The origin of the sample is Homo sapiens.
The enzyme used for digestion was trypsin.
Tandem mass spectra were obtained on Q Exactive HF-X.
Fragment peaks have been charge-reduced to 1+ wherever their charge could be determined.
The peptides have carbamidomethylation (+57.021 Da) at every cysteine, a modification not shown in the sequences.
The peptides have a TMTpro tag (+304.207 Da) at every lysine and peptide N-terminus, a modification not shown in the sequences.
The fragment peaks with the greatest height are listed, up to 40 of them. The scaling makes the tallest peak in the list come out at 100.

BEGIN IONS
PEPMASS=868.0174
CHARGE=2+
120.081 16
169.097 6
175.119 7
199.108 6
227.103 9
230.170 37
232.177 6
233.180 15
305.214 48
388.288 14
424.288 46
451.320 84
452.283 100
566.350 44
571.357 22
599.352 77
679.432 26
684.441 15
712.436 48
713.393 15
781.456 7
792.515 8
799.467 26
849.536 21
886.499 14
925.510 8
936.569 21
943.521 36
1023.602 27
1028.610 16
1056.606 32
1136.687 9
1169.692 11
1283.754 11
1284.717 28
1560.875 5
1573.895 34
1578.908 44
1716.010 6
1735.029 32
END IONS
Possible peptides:
  FFLSSGLIDK | 0.99
Elemental formula: C70[13C]14H133N13[15N]4O21
Backbone bonds with an ion: 9 of 9
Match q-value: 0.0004
Protein's organism: Homo sapiens
Observed mass: 1734.020 Da
Order not fixed by the main ion series: none
Fragment assignments:
452.283,b(1)
451.320,y(1)
599.352,b(2)
712.436,b(3)
305.214,cleaved tag
424.288,a(1)
566.350,y(2)
943.521,b(6)
1056.606,b(7)
1735.029,precursor
1284.717,b(9)
1023.602,y(7)
799.467,b(4)
679.432,y(3)
571.357,a(2)
849.536,y(5)
936.569,y(6)
1028.610,a(7)
120.081,imm. F
684.441,a(3)
886.499,b(5)
1169.692,b(8)
1283.754,y(9)
1136.687,y(8)
792.515,y(4)
925.510,b(6)-H2O
781.456,b(4)-H2O